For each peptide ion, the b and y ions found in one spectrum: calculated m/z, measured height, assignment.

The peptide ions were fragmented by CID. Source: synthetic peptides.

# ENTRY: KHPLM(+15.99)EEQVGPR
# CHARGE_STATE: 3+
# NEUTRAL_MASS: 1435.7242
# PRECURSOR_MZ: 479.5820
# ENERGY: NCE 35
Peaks
175.119 2.0 <y1+>
214.634 2.0 <y4++>
266.161 19.0 <b2+>
272.172 6.0 <y2+>
278.664 2.0 <y5++>
312.170 4.0 <b5++>
329.193 52.0 <y3+>
363.214 1.0 <b3+>
376.692 5.0 <b6++>
428.262 39.0 <y4+>
441.213 27.0 <b7++>
505.242 30.0 <b8++>
537.766 4.0 <y9++>
554.776 35.0 <b9++>
556.320 31.0 <y5+>
583.287 7.0 <b10++>
586.292 100.0 <y10++>
623.333 5.0 <b5+>
654.822 4.0 <y11++>
685.363 5.0 <y6+>
752.376 3.0 <b6+>
814.405 5.0 <y7+>
881.419 3.0 <b7+>
961.441 2.0 <y8+>
1009.477 2.0 <b8+>
END

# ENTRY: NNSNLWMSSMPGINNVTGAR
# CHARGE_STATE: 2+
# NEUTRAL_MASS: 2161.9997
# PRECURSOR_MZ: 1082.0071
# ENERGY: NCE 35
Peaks
404.225 2.0 <y4+>
543.252 3.0 <b5+>
617.337 3.0 <y6+>
729.331 3.0 <b6+>
731.379 13.0 <y7+>
844.464 3.0 <y8+>
860.372 4.0 <b7+>
901.485 2.0 <y9+>
947.404 2.0 <b8+>
967.964 2.0 <y18++>
998.538 100.0 <y10+>
1034.436 3.0 <b9+>
1129.578 16.0 <y11+>
1165.476 13.0 <b10+>
1216.610 10.0 <y12+>
1303.642 18.0 <y13+>
1432.635 5.0 <b13+>
1434.683 13.0 <y14+>
1546.678 1.0 <b14+>
1620.762 9.0 <y15+>
1733.846 1.0 <y16+>
1759.789 2.0 <b16+>
1860.837 2.0 <b17+>
1988.895 2.0 <b19+>
END

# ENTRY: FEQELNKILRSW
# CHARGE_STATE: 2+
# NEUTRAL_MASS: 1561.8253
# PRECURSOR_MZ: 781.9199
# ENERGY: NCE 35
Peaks
277.118 16.2 <b2+>
292.129 5.4 <y2+>
405.177 16.2 <b3+>
448.230 59.5 <y3+>
458.772 2.7 <y7++>
515.314 2.7 <y8++>
534.219 21.6 <b4+>
561.314 100.0 <y4+>
579.835 10.8 <y9++>
636.359 91.9 <b10++>
643.864 70.3 <y10++>
647.304 18.9 <b5+>
674.398 89.2 <y5+>
679.875 32.4 <b11++>
708.386 24.3 <y11++>
761.346 8.1 <b6+>
802.493 45.9 <y6+>
889.441 5.4 <b7+>
916.536 94.6 <y7+>
1002.525 32.4 <b8+>
1029.620 59.5 <y8+>
1115.609 29.7 <b9+>
1158.663 37.8 <y9+>
1286.722 13.5 <y10+>
END

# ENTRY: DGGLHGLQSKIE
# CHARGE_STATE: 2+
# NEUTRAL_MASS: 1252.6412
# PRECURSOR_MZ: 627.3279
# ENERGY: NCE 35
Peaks
230.077 3.0 <b3+>
261.145 10.0 <y2+>
343.161 1.0 <b4+>
389.239 3.0 <y3+>
456.251 13.0 <y8++>
476.271 7.0 <y4+>
480.220 16.0 <b5+>
497.259 11.0 <b10++>
512.793 3.0 <y9++>
537.242 5.0 <b6+>
541.304 5.0 <y10++>
553.801 100.0 <b11++>
569.814 23.0 <y11++>
604.330 5.0 <y5+>
650.326 10.0 <b7+>
717.414 3.0 <y6+>
774.436 16.0 <y7+>
778.384 26.0 <b8+>
865.416 16.0 <b9+>
911.495 10.0 <y8+>
993.511 28.0 <b10+>
1106.595 1.0 <b11+>
END

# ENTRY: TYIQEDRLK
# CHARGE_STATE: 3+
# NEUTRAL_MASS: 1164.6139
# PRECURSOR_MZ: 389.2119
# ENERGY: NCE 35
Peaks
265.118 9.0 <b2+>
266.166 4.0 <y4++>
394.717 1.0 <y6++>
451.259 100.0 <y7++>
532.790 17.0 <y8++>
END